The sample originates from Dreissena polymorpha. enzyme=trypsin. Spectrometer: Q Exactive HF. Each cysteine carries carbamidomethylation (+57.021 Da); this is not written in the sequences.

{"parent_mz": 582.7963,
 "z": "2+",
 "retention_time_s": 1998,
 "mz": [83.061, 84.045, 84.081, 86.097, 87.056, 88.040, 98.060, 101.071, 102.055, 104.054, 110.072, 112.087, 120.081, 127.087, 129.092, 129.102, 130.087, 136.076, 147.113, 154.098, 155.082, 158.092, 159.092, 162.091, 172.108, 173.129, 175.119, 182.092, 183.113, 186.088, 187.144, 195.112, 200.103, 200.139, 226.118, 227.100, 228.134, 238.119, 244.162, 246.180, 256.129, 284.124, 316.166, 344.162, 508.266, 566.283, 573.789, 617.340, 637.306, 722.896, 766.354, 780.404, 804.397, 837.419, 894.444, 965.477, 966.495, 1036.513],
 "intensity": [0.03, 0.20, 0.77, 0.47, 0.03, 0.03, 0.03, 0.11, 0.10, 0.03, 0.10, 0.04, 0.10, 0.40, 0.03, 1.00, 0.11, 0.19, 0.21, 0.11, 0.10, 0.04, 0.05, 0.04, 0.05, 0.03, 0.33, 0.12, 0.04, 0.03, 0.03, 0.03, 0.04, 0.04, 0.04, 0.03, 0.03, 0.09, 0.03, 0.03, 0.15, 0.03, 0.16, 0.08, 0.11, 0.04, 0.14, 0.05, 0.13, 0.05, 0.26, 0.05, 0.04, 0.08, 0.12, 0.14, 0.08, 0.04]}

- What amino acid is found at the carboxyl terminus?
  Arginine (R)

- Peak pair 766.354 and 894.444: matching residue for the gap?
  gap=128.090; residue=lysine (K); residue mass=128.095

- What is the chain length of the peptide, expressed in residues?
  A total of 9 residues.

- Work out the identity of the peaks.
  175.119: y1, 508.266: y3, 637.306: y4, 766.354: y5, 894.444: y6, 965.477: y7, 1036.513: y8, 200.103: b2, 804.397: b7, 158.092: y1-17, 182.092: b2-18, 256.129: b5-17^2, 101.071: a1, 172.108: a2, 573.789: precursor-18^2, 84.045: Imm-E-18, 84.081: Imm-K-17, 102.055: Imm-E, 112.087: Imm-R-17, 120.081: Imm-F, 159.092: Imm-W

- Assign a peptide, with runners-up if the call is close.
  QAAKEEFWR - 99%

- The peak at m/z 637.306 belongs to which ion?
  The peak at m/z 637.306 belongs to y4, i.e. the last 4 residues (EFWR), charge 1+.

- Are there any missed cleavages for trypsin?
  Yes: after K4 (1 in all).

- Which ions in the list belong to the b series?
  b2 and b7.